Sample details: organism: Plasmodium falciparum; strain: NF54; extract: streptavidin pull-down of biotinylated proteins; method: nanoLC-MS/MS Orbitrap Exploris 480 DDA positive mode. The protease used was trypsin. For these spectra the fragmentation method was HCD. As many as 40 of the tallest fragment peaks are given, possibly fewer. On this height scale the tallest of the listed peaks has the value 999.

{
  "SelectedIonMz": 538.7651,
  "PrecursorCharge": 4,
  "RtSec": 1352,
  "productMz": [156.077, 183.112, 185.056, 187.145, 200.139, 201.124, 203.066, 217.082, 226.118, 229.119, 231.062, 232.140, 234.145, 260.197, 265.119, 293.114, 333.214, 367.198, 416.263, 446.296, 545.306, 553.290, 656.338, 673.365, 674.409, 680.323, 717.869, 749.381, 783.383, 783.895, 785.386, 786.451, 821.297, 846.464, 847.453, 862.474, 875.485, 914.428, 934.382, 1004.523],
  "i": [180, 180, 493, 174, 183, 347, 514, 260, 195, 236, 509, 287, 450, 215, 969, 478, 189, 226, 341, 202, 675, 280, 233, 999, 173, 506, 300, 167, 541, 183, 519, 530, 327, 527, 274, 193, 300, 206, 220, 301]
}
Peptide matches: {"IDDDKMTDLTEEQKETLK": 0.99}
Calculated monoisotopic mass: 2151.0253 Da
Bond coverage: 9 of 17
Residues whose order the peaks leave open: D3-K5, T7-D8, E12-T16, L17-K18
Peak assignments:
783.38 y13++
680.32 y17+++
201.12 a2
1004.52 y8
717.87 y12++
875.49 y7
553.29 y9++
229.12 b2
934.38 b8
260.20 y2